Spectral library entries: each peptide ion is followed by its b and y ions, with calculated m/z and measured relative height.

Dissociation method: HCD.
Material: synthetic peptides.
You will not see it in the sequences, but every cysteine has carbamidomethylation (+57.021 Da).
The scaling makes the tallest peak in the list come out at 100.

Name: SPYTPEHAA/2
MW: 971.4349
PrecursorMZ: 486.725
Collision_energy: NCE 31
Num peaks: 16
161.092 8 y2
185.092 42 b2
262.627 5 y5^2
298.151 41 y3
348.155 14 b3
406.682 12 b7^2
427.194 7 y4
442.201 2 b8^2
443.209 40 y8^2
449.203 13 b4
524.246 100 y5
625.294 59 y6
675.298 9 b6
788.357 43 y7
812.357 1 b7
885.410 4 y8

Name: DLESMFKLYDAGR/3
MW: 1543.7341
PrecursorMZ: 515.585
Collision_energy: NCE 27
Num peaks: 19
175.119 1 y1
229.118 25 b2
232.140 2 y2
303.178 16 y3
358.161 5 b3
411.727 6 y7^2
418.204 14 y4
445.193 1 b4
485.261 12 y8^2
550.781 9 y9^2
581.268 17 y5
594.298 59 y10^2
658.819 100 y11^2
694.352 20 y6
715.361 1 y12^2
723.302 1 b6
822.447 7 y7
964.481 4 b8
969.515 5 y8

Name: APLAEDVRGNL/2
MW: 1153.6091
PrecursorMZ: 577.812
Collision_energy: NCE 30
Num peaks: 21
132.102 41 y1
169.097 63 b2
246.145 1 y2
282.181 40 b3
353.218 20 b4
437.225 2 y8^2
459.267 6 y4
482.261 6 b5
493.767 4 y9^2
512.265 7 b10^2
542.293 100 y10^2
558.336 36 y5
597.288 5 b6
673.363 27 y6
696.356 3 b7
802.405 48 y7
852.457 2 b8
873.442 97 y8
986.527 56 y9
1023.522 2 b10
1083.579 4 y10

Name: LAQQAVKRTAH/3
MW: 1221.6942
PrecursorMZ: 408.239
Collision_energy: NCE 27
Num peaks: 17
156.077 13 y1
185.128 14 b2
227.114 2 y2
306.682 1 y5^2
313.187 2 b3
328.162 3 y3
356.217 2 y6^2
391.735 7 y7^2
455.764 16 y8^2
484.263 3 y4
512.283 2 b5
519.794 46 y9^2
555.312 100 y10^2
612.358 7 y5
711.426 5 y6
782.463 8 y7
910.522 5 y8

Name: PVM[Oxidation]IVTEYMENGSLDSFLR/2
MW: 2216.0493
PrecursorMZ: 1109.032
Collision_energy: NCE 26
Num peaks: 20
175.119 26 y1
197.128 19 b2
344.164 78 b3
457.248 84 b4
522.303 41 y4
556.316 100 b5
637.330 24 y5
657.364 19 b6
750.414 17 y6
786.407 16 b7
837.446 15 y7
894.468 60 y8
949.470 47 b8
1008.511 59 y9
1080.510 50 b9
1137.553 63 y10
1209.553 19 b10
1268.594 48 y11
1431.657 44 y12
1661.748 24 y14

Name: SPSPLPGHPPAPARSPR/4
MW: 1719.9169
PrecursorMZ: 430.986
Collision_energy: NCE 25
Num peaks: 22
185.092 39 b2
272.124 8 b3
316.851 31 y9^3
362.537 5 y10^3
381.544 1 y11^3
387.201 4 b8^2
413.895 81 y12^3
426.246 19 y8^2
451.590 16 y13^3
474.772 73 y9^2
482.261 1 b5
483.941 40 y14^3
512.951 52 y15^3
516.276 3 b16^3
543.302 3 y10^2
545.302 2 y16^3
571.812 7 y11^2
620.339 100 y12^2
636.335 2 b7
676.881 7 y13^2
725.407 2 y14^2
773.394 2 b8

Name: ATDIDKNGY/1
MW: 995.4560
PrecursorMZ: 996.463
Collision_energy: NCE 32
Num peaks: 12
173.092 9 b2
288.119 100 b3
353.146 10 y3
401.203 21 b4
481.241 48 y4
516.230 39 b5
596.267 28 y5
644.325 10 b6
709.352 14 y6
758.368 36 b7
815.389 22 b8
824.378 6 y7

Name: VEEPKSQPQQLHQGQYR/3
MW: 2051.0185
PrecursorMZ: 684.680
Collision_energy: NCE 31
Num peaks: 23
175.119 14 y1
229.118 63 b2
358.161 14 b3
394.694 21 y6^2
515.265 5 y8^2
523.262 23 y4
576.288 5 b10^2
627.821 66 y10^2
651.321 41 y5
670.341 7 b6
701.360 7 b12^2
735.366 50 y12^2
765.389 6 b13^2
788.380 51 y6
798.399 11 b7
799.413 28 y13^2
847.940 100 y14^2
901.464 16 y7
912.461 16 y15^2
976.982 22 y16^2
1029.522 13 y8
1254.634 26 y10
1264.653 5 b11

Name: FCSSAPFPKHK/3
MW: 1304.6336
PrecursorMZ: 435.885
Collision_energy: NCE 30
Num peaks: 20
147.113 24 y1
255.163 5 y4^2
284.172 38 y2
308.106 25 b2
377.224 49 y6^2
395.138 4 b3
412.267 6 y3
412.742 17 y7^2
456.259 5 y8^2
482.170 2 b4
499.775 29 y9^2
509.319 100 y4
553.208 23 b5
579.790 22 y10^2
650.260 3 b6
656.388 16 y5
753.441 68 y6
824.478 15 y7
911.510 14 y8
998.542 2 y9

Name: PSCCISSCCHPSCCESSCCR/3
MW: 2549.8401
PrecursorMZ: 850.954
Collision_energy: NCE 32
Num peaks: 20
175.119 7 y1
185.092 12 b2
345.123 15 b3
505.153 17 b4
582.212 8 y4
651.720 14 y10^2
669.244 13 y5
798.287 10 y6
800.265 10 y12^2
923.796 17 y14^2
958.318 15 y7
967.312 40 y15^2
1023.854 19 y16^2
1103.870 17 y17^2
1118.348 8 y8
1183.885 17 y18^2
1205.380 16 y9
1227.401 23 y19^2
1302.433 100 y10
1439.492 8 y11

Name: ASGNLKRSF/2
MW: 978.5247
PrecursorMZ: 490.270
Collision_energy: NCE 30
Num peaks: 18
159.076 31 b2
166.086 2 y1
253.118 5 y2
325.703 4 y5^2
330.141 12 b4
364.214 6 b7^2
382.724 14 y6^2
407.730 10 b8^2
409.219 23 y3
411.235 77 y7^2
443.225 9 b5
454.751 100 y8^2
537.314 44 y4
650.398 25 y5
727.421 2 b7
764.441 10 y6
821.463 32 y7
908.495 6 y8

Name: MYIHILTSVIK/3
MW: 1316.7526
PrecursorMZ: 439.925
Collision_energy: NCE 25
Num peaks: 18
147.113 12 y1
260.197 8 y2
273.131 2 b4^2
295.111 5 b2
329.673 3 b5^2
359.265 2 y3
387.260 1 y7^2
446.297 7 y4
455.790 75 y8^2
512.332 41 y9^2
545.254 10 b4
547.345 26 y5
593.863 100 y10^2
658.338 6 b5
660.429 28 y6
771.422 1 b6
773.513 25 y7
910.572 11 y8

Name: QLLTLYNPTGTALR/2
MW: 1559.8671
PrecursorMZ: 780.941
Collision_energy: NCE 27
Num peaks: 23
175.119 6 y1
242.150 47 b2
288.203 3 y2
355.234 38 b3
358.208 2 y7^2
359.240 4 y3
415.230 1 y8^2
456.282 17 b4
460.288 3 y4
517.309 8 y5
569.366 8 b5
603.828 3 y11^2
618.357 4 y6
660.370 4 y12^2
715.410 100 y7
732.429 5 b6
829.453 75 y8
846.472 4 b7
992.516 92 y9
1105.600 32 y10
1206.648 49 y11
1319.732 31 y12
1432.816 1 y13